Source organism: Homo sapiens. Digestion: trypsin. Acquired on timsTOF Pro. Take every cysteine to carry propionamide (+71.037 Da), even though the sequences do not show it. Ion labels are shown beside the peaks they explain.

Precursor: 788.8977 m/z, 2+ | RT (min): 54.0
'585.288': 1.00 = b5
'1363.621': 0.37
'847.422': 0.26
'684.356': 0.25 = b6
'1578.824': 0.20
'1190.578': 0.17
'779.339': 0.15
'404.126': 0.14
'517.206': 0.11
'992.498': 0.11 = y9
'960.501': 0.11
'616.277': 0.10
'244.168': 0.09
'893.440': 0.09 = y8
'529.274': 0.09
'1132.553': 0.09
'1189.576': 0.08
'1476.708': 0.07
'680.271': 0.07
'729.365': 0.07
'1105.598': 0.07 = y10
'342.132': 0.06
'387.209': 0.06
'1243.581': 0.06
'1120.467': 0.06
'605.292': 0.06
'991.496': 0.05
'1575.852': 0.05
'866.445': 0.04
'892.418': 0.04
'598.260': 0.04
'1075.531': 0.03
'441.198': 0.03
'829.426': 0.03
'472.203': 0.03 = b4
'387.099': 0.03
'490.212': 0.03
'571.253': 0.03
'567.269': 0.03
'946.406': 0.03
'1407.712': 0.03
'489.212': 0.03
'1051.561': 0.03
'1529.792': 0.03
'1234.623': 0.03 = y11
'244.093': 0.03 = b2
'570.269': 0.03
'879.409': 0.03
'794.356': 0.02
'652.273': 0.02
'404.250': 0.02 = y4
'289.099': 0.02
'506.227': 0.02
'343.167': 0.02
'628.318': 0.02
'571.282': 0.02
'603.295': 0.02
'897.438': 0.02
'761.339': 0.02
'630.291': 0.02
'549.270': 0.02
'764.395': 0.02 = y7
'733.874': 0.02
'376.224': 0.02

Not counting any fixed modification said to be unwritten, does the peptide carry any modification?
Yes, it bears oxidation on M9.

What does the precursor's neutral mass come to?
1575.781 Da, calculated as (m/z − 1.00728) × 2.

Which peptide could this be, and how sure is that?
{"DQVELVENM(ox)VTVGK": "fairly confident"}
Likely co-fragmented peptide: VLCGGDIYVPEDPK (2+, m/z 788.39): 244.168 y2; 387.209 b3; 616.277 b6; 729.365 b7; 847.422 y7; 892.418 b8; 960.501 y8; 991.496 b9; 1075.531 y9; 1132.553 y10; 1189.576 y11; 1363.621 y12; 1476.708 y13